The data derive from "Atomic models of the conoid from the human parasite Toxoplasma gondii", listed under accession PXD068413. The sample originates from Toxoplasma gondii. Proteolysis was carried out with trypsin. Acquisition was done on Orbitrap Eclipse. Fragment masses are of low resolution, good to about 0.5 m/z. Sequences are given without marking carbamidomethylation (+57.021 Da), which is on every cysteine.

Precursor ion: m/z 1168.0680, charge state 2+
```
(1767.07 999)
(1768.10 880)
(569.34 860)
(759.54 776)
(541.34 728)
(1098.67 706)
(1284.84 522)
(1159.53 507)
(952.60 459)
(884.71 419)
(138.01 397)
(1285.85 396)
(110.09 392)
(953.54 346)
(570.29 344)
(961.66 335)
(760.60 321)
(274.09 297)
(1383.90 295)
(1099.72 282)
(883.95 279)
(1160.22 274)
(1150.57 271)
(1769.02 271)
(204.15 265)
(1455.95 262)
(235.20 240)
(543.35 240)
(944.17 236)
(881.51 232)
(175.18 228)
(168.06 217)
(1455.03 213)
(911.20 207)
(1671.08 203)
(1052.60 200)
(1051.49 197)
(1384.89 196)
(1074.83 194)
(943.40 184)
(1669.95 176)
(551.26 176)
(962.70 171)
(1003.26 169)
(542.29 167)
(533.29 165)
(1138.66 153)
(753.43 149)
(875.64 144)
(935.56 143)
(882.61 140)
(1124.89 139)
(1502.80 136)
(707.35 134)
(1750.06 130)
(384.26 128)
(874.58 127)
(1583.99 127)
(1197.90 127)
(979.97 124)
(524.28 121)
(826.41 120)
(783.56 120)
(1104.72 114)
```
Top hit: STGGEHPSQAVSVHSDSELAALR [99%]
Elemental formula: C96H155N31O37
Explained intensity: 66%
Backbone bonds with an ion: 13 of 22
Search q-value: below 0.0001
Protein: Thioredoxin domain-containing protein (TGME49_266620, A0A125YSV3)
Position in protein: 68-90
Protein's organism: Toxoplasma gondii
Order taken from the database: T2-H6, S17-L22
Fragment matches:
* 110.09 = imm(H)
* 175.18 = y1+
* 541.34 = a6+
* 551.26 = b6-H2O+
* 569.34 = b6+
* 570.29 = b6+ M+1
* 753.43 = b8+
* 759.54 = y7+
* 760.60 = y7+ M+1
* 874.58 = y8+
* 881.51 = b9+
* 882.61 = b9+ M+1
* 935.56 = b10-NH3+
* 952.60 = b10+
* 953.54 = b10+ M+1
* 961.66 = y9+
* 962.70 = y9+ M+1
* 1051.49 = b11+
* 1098.67 = y10+
* 1099.72 = y10+ M+1
* 1124.89 = y22++
* 1138.66 = b12+
* 1159.53 = p-H2O++
* 1197.90 = y11+
* 1284.84 = y12+
* 1285.85 = y12+ M+1
* 1383.90 = y13+
* 1384.89 = y13+ M+1
* 1455.03 = y14+
* 1669.95 = y16+
* 1671.08 = y16+ M+1
* 1750.06 = y17-NH3+
* 1767.07 = y17+
* 1768.10 = y17+ M+1